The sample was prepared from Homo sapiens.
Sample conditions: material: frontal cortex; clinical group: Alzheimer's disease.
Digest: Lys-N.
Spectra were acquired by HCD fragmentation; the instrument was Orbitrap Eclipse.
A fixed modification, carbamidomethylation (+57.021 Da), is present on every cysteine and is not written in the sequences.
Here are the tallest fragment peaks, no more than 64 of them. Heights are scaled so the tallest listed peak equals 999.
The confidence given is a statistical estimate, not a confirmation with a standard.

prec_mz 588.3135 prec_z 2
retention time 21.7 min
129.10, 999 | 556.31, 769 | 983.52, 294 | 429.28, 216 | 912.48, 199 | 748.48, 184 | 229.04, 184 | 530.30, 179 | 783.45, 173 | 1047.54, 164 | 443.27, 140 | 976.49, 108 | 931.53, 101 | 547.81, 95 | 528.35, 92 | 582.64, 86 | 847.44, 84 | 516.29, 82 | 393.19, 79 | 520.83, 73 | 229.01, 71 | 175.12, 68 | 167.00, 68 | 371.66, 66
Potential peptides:
  KAENQVLAM[Oxidation]R, probability 90%
Molecular formula: C48H86N16O16S; Explained intensity: 38%; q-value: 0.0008; Measured neutral mass: 1174.612 Da
Interpreted peaks:
mz,ion
175.12,y_1
393.19,y_3
556.31,parent-CH4SO^2
783.45,b_7
847.44,y_7
976.49,y_8
983.52,y_9-CH4SO
1047.54,y_9